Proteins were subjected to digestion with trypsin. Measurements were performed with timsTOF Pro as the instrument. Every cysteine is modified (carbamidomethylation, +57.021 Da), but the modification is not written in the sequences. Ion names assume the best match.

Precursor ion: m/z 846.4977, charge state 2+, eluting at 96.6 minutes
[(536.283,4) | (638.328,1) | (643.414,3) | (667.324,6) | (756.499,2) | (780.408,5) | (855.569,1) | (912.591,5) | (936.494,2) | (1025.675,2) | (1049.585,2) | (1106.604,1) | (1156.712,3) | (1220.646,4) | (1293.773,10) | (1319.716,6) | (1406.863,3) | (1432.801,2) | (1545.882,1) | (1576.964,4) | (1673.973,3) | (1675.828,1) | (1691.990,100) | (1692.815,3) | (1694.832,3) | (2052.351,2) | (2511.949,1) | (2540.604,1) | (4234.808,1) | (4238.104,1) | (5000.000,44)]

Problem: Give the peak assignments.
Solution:
536.28 → b5
643.41 → y6
667.32 → b6
756.50 → y7
780.41 → b7
855.57 → y8
912.59 → y9
936.49 → b9
1025.68 → y10
1049.59 → b10
1106.60 → b11
1156.71 → y11
1220.65 → b12
1293.77 → y12
1319.72 → b13
1406.86 → y13
1432.80 → b14
1545.88 → b15
1576.96 → y15
1691.99 → precursor

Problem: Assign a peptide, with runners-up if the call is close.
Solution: DGILHMLGVIGNVLIK
Certainty: high, 99%

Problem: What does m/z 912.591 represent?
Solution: m/z 912.591: y9, the last 9 residues (GVIGNVLIK), charge 1+.

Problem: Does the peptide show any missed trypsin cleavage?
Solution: No site was missed.

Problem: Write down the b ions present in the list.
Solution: b5, b6, b7, b9, b10, b11, b12, b13, b14 and b15.

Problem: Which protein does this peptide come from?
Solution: Importin N-terminal domain-containing protein (IZO911_LOCUS23177, A0A814PG98, Adineta steineri), residues 459 to 474 (not unique: other genes encoding it, 5).